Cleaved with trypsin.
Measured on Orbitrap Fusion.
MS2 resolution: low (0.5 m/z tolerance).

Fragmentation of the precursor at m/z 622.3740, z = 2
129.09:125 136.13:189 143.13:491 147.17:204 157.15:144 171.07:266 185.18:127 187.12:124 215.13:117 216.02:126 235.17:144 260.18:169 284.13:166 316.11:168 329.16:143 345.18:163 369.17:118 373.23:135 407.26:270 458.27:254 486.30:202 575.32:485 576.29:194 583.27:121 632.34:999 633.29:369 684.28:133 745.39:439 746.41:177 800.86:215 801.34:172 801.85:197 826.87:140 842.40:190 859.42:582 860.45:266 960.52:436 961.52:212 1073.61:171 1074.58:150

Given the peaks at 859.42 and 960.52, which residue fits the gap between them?
The observed gap, 101.10, agrees with the residue mass of threonine (T), 101.05.

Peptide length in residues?
It contains 12 residues.

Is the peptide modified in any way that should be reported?
None to report.

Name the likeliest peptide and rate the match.
GILTNLGPAFIK
Est. probability: 0.99

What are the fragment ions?
y1 147.17; y2 260.18; y3 407.26; y5 575.32; y6 632.34; y7 745.39; y7++ 373.23; y8 859.42; y9 960.52; y10 1073.61; b2 171.07; b3 284.13; y1-H2O 129.09; y8-NH3 842.40; a2 143.13; y5 isotope 576.29; y6 isotope 633.29; y7 isotope 746.41; y8 isotope 860.45; y9 isotope 961.52